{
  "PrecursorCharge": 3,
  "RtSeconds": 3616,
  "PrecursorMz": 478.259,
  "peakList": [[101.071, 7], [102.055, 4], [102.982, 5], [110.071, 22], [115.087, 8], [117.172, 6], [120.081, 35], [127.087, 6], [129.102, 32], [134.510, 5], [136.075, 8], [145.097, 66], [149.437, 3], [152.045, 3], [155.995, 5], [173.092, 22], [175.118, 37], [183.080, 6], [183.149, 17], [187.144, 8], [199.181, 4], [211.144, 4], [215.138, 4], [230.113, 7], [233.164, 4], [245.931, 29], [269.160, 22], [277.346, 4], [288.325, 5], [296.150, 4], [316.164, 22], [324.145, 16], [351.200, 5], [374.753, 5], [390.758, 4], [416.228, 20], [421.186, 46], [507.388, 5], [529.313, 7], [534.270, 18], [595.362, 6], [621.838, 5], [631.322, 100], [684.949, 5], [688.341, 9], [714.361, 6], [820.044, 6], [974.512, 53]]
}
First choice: TAPK(ac)FLTPLMDR selected as M+1 (prob. 0.80)
Neutral mass: 1431.755 Da (M+1 peak)
Matched peaks: F immonium (120.081); a2 (145.097); b2 (173.092); y1 (175.118); PL-28 internal (183.149); LT-28 internal (187.144); PL internal (211.144); LT internal (215.138); y5^2 (316.164); y3 (421.186); y4 (534.270); y5 (631.322); y6-18 (714.361); y8-18 (974.512)

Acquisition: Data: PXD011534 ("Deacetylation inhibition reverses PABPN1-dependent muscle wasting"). This one is from Mus musculus. Sample details: genotype: PABPN1 knockdown (shRNA); extract: acetyl-lysine peptide enrichment. The proteins underwent trypsin digestion. Which instrument? Q Exactive.